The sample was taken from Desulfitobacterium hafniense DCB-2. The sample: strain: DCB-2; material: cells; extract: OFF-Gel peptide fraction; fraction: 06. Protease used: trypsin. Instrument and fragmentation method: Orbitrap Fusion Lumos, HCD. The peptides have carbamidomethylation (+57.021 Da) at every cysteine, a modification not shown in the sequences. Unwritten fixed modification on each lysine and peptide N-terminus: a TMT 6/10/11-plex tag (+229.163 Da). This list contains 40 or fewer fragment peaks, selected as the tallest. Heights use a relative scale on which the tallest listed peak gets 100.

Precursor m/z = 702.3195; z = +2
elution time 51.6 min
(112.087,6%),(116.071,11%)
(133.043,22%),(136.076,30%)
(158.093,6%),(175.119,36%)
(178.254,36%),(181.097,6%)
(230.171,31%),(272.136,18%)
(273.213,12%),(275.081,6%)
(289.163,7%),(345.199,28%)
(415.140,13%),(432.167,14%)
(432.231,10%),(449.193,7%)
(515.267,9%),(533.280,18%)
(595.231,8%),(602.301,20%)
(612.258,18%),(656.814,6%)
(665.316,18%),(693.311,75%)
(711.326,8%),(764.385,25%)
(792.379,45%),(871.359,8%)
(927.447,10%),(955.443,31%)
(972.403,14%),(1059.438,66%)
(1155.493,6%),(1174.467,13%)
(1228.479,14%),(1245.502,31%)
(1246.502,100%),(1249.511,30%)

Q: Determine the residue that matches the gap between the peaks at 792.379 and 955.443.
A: Observed difference: 163.064. Matching residue: tyrosine (Y). Residue mass: 163.063.

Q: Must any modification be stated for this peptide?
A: Modifications to report: none.

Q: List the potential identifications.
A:
1. DSTCVYCNR, 99%

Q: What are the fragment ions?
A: 112.09 (imm. R-NH3) | 133.04 (imm. C(cam)) | 136.08 (imm. Y) | 158.09 (y1-NH3+) | 175.12 (y1+) | 230.17 (cleaved tag) | 272.14 (y2-NH3+) | 275.08 (internal-CN) | 289.16 (y2+) | 345.20 (b1+) | 432.17 (y3-NH3+) | 432.23 (b2+) | 449.19 (y3+) | 515.27 (b3-H2O+) | 533.28 (b3+) | 595.23 (y4-NH3+) | 612.26 (y4+) | 665.32 (a4+) | 693.31 (b4+) | 711.33 (y5+) | 764.39 (a5+) | 792.38 (b5+) | 871.36 (y6+) | 927.45 (a6+) | 955.44 (b6+) | 972.40 (y7+) | 1059.44 (y8+)

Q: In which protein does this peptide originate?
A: 4Fe-4S ferredoxin, iron-sulphur binding, conserved site (Dhaf_3777, B8FRN3), residues 188 to 196.